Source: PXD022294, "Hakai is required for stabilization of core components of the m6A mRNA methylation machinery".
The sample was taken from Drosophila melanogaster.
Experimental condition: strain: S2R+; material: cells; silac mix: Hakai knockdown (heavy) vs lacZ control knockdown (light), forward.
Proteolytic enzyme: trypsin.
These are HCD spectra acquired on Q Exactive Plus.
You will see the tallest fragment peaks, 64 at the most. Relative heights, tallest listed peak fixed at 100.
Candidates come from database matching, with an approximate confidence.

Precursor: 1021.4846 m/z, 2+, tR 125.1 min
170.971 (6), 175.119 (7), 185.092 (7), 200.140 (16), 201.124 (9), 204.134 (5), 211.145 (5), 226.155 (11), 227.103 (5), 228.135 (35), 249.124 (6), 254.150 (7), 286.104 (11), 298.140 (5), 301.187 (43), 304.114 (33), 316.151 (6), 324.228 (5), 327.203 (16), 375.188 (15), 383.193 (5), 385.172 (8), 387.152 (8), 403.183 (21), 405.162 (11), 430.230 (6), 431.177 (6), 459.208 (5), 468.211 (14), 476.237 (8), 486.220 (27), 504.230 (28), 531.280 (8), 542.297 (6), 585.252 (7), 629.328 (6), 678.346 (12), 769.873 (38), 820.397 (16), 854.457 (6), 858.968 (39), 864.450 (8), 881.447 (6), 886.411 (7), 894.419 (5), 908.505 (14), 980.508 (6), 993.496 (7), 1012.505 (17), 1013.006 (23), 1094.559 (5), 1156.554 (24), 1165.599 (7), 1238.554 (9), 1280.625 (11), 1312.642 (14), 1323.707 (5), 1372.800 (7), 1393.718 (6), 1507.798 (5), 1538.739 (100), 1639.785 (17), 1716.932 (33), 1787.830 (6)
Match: TSDVTPEGVYESVFTEPGK
Probability: 0.99
Backbone bonds with an ion: 12 of 18
Neutral mass: 2040.955 Da
Stretches of unproven order: T1-D3, P6-E7, G8-V9, S12-V13, G18-K19
Annotation:
| m/z | ion |
|---|---|
| 1538.739 | y14 |
| 301.187 | y3 |
| 769.873 | y14++ |
| 304.114 | b3 |
| 504.230 | b5 |
| 486.220 | b5-H2O |
| 1156.554 | y10 |
| 403.183 | b4 |
| 1639.785 | y15 |
| 820.397 | y15++ |
| 375.188 | a4 |
| 1312.642 | y12 |
| 678.346 | y6 |
| 286.104 | b3-H2O |
| 201.124 | internal VT |
| 864.450 | y8 |
| 476.237 | a5 |
| 385.172 | b4-H2O |
| 531.280 | y5 |
| 993.496 | y9 |
| 886.411 | b9 |
| 430.230 | y4 |
| 316.151 | internal DVT |
| 249.124 | internal FT |
| 383.193 | internal PEGV |
| 298.140 | internal DVT-H2O |
| 227.103 | internal PE |
| 204.134 | y2 |
Likely interfering peptide: NIVPILLDANVSNYDKVR [z=2] - y1 175.119, b2 228.135, b3 327.203, y7 881.447, y9 1094.559, y10 1165.599, y11 1280.625, y15 1716.932